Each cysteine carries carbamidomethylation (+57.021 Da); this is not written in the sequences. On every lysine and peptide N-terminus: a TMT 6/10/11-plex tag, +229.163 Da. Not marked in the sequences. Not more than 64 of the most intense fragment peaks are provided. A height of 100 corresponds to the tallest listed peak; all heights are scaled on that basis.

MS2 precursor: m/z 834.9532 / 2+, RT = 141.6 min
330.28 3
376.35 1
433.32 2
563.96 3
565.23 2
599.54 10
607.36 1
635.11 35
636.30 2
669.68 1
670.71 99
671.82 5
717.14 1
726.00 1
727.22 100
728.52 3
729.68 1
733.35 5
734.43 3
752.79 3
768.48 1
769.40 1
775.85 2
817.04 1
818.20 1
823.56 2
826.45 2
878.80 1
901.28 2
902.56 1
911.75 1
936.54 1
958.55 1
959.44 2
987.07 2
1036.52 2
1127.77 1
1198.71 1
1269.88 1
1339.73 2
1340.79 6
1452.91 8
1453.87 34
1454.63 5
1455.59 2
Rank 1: MGFPAPAGPAAAALPT
Match confidence: fairly high, 90%
PTMs: only the fixed ones | Chemical formula: C74[13C]4H122N17[15N]O20S | Intensity explained: 8% | Bond coverage: 4 of 15 | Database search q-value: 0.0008 | Protein: Narbonolide/10-deoxymethynolide synthase PikA1 (PAPYR_8948, A0ABQ8U9J5) | Specificity: one end was not made by the enzyme | Residues whose order the peaks leave open: M1-A5, P6-A11, P15-T16
Ions assigned:
599.54 b11(2+)
1452.91 b14
733.35 b5
734.43 b5 isotope
330.28 y3

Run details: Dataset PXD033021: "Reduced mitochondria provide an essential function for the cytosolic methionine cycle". The biological source of the sample is Paratrimastix pyriformis. Proteins were subjected to digestion with trypsin. Mass spectrometer: Orbitrap Fusion. Fragmentation method: CID. Fragment m/z values are accurate only to about 0.5.